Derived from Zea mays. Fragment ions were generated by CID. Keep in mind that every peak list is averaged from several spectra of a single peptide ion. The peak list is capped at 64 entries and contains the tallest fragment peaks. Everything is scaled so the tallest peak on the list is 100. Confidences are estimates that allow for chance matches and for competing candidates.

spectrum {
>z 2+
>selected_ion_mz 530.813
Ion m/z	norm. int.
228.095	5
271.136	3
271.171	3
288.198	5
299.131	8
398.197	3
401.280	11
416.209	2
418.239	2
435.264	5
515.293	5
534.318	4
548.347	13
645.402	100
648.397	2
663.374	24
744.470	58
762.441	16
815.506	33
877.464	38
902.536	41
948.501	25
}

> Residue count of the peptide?
10 residues.

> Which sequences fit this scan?
GTSAVLMLLR - 99%

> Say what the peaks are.
y2+ 288.198
y3+ 401.280
y5+ 645.402
y6+ 744.470
y7+ 815.506
y8+ 902.536
b5+ 416.209
y2-NH3+ 271.171
y4-NH3+ 515.293
b3-H2O+ 228.095
b4-H2O+ 299.131
b5-H2O+ 398.197

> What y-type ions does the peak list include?
y2, y3, y5, y6, y7 and y8.

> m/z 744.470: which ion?
The m/z 744.470 peak is y6+, meaning the last 6 residues (VLMLLR), charge 1+.

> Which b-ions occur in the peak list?
b5.